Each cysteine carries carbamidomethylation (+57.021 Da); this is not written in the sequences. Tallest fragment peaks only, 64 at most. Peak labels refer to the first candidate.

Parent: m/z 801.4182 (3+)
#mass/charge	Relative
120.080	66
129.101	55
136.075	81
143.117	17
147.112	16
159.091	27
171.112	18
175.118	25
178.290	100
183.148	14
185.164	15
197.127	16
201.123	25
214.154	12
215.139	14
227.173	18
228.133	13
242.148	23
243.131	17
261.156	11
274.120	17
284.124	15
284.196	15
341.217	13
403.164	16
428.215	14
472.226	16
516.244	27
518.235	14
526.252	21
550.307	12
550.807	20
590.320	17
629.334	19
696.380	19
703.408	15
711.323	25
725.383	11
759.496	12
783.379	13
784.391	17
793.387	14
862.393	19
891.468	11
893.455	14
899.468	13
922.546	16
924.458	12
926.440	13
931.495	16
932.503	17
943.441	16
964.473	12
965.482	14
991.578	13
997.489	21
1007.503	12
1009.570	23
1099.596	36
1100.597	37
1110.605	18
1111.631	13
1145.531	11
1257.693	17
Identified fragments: 147.112 is y1 +K | 759.496 is y7 | 922.546 is y8 +Y | 1009.570 is y9 +S | 1257.693 is y11 +FT | 242.148 is b2 +QL | 943.441 is b8 | 1145.531 is b10 +MA | 129.101 is y1-18 | 991.578 is y9-18 | 926.440 is b8-17 | 214.154 is a2 | 120.080 is immonium F | 136.075 is immonium Y
Proposed peptide: QLMDNEVLMAFTSYATIILTK
Conf.: 90%
Calculated mass: 2401.2273 Da; Mass error: +2.3 ppm; Intensity explained: 28%; Cleavages seen: 7 of 20; From protein: Microsomal glutathione S-transferase 1 (Mgst1, Q91VS7); Location: 6-26; Neutral mass: 2401.233 Da; Residues the ladder does not order: Q1-L2, M3-L8, M9-A10, F11-T12, A15-T20

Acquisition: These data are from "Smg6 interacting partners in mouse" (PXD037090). Sample origin: Mus musculus. Sample details: material: chromatoid body from testis; genotype: Smg6 germ-cell conditional knockout (Ngn3-Cre); extract: DDX4 immunoprecipitation (chromatoid body isolation). Proteins were proteolysed with trypsin. MS/MS on LTQ Orbitrap Elite, fragmentation by HCD.